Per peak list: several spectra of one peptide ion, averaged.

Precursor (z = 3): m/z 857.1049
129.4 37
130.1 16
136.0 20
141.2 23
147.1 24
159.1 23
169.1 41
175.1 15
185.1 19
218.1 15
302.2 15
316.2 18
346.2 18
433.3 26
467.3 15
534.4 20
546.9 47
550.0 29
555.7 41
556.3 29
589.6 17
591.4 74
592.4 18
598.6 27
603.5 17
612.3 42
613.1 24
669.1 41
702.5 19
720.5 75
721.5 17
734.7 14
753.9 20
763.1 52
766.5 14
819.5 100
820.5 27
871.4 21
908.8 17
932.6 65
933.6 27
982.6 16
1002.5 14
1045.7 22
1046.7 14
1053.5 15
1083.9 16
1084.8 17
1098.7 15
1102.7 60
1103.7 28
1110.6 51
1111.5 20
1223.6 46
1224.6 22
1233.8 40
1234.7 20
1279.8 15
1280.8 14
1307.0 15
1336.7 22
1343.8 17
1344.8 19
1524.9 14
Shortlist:
#1 M(+15.99)RYPTTGTEGLLMGILVEGTSGAAK: secure, 99%
Theoretical neutral mass: 2568.2928 Da
Intensity explained: 65%
Bonds covered: 17 of 24
Order not fixed by the main ion series: M1-Y3, P4-T6, G7-E9, G22-A23
Peak annotations:
mz,ion
130.1,y(1)-NH3+
136.0,Imm-Y
147.1,y(1)+
218.1,y(2)+
346.2,y(4)+
433.3,y(5)+
467.3,b(3)+
534.4,y(6)+
555.7,b(10)++
591.4,y(7)+
592.4,y(7)+ isotope
612.3,b(11)++
669.1,b(12)++
720.5,y(8)+
721.5,y(8)+ isotope
734.7,b(13)++
763.1,b(14)++
766.5,b(6)+
819.5,y(9)+
820.5,y(9)+ isotope
932.6,y(10)+
933.6,y(10)+ isotope
1045.7,y(11)+
1046.7,y(11)+ isotope
1053.5,b(9)+
1102.7,y(12)+
1103.7,y(12)+ isotope
1110.6,b(10)+
1111.5,b(10)+ isotope
1223.6,b(11)+
1224.6,b(11)+ isotope
1233.8,y(13)+
1234.7,y(13)+ isotope
1336.7,b(12)+
1524.9,b(14)+

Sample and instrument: Species of origin: Zea mays. Method used for fragmentation: HCD. MS2 resolution: low (0.5 m/z tolerance).